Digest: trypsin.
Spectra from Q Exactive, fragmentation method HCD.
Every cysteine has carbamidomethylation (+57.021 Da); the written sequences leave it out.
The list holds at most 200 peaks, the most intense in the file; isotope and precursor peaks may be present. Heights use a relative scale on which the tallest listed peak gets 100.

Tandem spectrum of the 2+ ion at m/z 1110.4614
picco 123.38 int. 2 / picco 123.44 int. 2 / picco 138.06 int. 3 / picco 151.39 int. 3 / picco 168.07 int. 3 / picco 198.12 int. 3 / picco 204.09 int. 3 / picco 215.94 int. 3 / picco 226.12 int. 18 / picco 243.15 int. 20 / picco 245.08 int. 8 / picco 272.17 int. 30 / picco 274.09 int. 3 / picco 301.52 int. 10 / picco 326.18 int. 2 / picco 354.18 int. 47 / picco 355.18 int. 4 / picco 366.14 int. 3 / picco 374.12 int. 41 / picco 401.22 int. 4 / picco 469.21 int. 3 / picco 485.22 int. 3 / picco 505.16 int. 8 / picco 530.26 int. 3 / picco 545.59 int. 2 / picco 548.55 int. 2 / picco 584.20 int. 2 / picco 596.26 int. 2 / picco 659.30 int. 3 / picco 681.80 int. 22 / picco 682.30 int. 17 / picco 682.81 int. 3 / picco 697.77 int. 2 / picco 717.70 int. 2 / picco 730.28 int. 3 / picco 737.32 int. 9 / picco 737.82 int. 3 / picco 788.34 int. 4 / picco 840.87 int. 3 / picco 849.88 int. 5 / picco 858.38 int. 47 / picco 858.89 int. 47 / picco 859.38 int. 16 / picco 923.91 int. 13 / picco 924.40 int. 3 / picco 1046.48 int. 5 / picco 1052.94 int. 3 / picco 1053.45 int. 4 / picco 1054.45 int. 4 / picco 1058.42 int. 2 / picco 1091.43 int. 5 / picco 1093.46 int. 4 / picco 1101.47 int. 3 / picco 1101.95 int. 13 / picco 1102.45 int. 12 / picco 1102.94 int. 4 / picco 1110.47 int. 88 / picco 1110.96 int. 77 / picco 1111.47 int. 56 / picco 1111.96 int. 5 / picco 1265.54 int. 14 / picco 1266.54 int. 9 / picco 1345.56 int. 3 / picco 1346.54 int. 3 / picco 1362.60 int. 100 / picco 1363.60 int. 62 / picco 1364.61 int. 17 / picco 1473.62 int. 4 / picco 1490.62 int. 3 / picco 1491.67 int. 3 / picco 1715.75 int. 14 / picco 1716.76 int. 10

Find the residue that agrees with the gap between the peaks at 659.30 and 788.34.
The peaks are 129.04 apart, matching glutamate (E) with residue mass 129.04.

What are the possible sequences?
DEEMPQQPPNHEEEEEPR
Probability correct: 0.99

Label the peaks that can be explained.
198.12 int(PQ-CO), 226.12 int(PQ), 245.08 b2, 272.17 y2, 354.18 int(PQQ), 355.18 int(PQQ) M+1, 374.12 b3, 401.22 y3, 485.22 int(MPQQ), 505.16 b4, 530.26 y4, 584.20 b5-H2O, 659.30 y5, 681.80 y11 2+, 682.30 y11 2+ M+1, 682.81 y11 2+ M+2, 730.28 b6, 737.32 y12-NH3 2+, 737.82 y12-NH3 2+ M+1, 788.34 y6, 849.88 y14-NH3 2+, 858.38 y14 2+, 858.89 y14 2+ M+1, 859.38 y14 2+ M+2, 923.91 y15 2+, 924.40 y15 2+ M+1, 1052.94 y17 2+, 1054.45 y8, 1101.47 prec-H2O 2+, 1101.95 prec-NH3 2+, 1102.45 prec-NH3 2+ M+1, 1102.94 prec-NH3 2+ M+2, 1110.47 prec 2+, 1265.54 y10, 1266.54 y10 M+1, 1345.56 y11-NH3, 1362.60 y11, 1363.60 y11 M+1, 1364.61 y11 M+2, 1473.62 y12-NH3, 1715.75 y14, 1716.76 y14 M+1